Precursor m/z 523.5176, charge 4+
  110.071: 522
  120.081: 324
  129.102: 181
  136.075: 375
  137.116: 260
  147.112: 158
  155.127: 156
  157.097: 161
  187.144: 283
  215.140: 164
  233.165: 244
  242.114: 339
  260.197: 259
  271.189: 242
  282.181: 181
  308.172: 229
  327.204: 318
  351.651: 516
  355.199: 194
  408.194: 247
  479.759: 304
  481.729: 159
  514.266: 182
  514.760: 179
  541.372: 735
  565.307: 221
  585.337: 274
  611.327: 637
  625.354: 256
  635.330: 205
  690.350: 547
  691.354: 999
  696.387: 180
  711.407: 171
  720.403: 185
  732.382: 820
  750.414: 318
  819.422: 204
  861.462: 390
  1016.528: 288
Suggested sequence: HPDSHQLFIGNLPHEVDK[Label:13C(6)15N(2)] (confidence 0.90)
Mods: a heavy SILAC label on K18
Elemental formula: C87[13C]6H139N25[15N]2O28
Monoisotopic mass: 2090.0425 Da
Bonds covered: 7 of 17
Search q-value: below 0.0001
From protein: Ras GTPase-activating protein-binding protein 1 (G3BP1, Q13283)
Precursor neutral mass: 2090.041 Da
Residues the ladder does not order: H1-Q6, G10-L12, H14-D17
Ions assigned:
110.071 imm. H
120.081 imm. F
137.116 y1-H2O
155.127 y1
351.651 b6++
408.194 b7++
481.729 b8++
565.307 y10++
635.330 y5
732.382 y6
750.414 y13-H2O++
819.422 y14-NH3++
1016.528 y9

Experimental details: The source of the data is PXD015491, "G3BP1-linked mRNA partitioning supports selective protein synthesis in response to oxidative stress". Sample species: Homo sapiens. Conditions of this sample: strain: PC-3; material: cells; extract: streptavidin pull-down of APEX-biotinylated proteins; silac mix: light empty-vector APEX control and heavy APEX-G3BP1. The peptides come from proteins digested with trypsin. Mass spectrometer Orbitrap Fusion Lumos, fragmentation HCD.